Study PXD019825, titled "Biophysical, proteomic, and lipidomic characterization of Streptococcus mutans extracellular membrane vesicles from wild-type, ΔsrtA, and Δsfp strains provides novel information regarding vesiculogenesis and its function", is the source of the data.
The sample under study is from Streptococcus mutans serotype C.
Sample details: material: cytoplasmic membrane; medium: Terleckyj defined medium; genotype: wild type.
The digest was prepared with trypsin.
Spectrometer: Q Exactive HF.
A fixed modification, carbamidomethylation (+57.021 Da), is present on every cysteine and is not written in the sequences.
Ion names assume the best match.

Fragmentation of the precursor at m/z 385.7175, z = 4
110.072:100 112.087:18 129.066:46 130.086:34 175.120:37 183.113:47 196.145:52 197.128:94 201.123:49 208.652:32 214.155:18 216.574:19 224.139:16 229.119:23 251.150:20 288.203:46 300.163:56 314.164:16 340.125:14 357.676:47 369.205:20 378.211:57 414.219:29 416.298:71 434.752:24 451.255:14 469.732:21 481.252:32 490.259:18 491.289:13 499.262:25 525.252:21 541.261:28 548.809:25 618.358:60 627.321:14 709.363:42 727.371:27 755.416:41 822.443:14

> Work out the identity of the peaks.
110.072: imm H; 416.298: y3; 618.358: y5; 378.211: y6^2+; 755.416: y6; 130.086: y1-17; 208.652: y3^2+; 541.261: b5-18; 548.809: y9^2+; 434.752: y7^2+; 369.205: y6-18^2+; 112.087: imm R-17; 214.155: a2; 224.139: b2-18; 340.125: internal HSD

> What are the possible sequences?
QITTDLLHSDLRK (prob. 0.99)

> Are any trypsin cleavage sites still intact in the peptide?
Missed sites: 1, after R12.